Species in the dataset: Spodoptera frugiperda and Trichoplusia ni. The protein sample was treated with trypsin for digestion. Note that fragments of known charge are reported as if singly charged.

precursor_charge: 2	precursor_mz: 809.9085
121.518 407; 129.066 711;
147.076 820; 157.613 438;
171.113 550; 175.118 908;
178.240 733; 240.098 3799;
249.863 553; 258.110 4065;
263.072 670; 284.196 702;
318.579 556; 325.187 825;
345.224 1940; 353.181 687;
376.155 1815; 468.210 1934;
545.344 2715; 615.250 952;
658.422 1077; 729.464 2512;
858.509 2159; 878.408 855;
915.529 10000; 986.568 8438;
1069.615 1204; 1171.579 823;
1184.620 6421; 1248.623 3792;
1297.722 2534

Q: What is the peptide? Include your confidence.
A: EQIDM(ox)AGEAISIAVR [0.99]

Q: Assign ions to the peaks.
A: 129.07 [internal AG], 171.11 [internal AV], 175.12 [y1], 240.10 [b2-H2O], 258.11 [b2], 263.07 [internal DM(ox)], 284.20 [internal IAV], 345.22 [y3], 353.18 [b3-H2O], 376.16 [internal IDM(ox)], 468.21 [b4-H2O], 545.34 [y5], 615.25 [b5-H2O], 658.42 [y6], 729.46 [y7], 858.51 [y8], 915.53 [y9], 986.57 [y10], 1248.62 [y12], 1297.72 [y13-CH4SO]

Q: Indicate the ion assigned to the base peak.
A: m/z 915.529 is identified as y9, representing the last 9 residues (GEAISIAVR), charge 1+.

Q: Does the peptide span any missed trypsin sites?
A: The peptide contains none.

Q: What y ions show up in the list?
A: y1, y3, y5, y6, y7, y8, y9, y10 and y12.

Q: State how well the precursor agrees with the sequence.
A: The theoretical m/z is 809.9089, which gives an error of -0.5 ppm.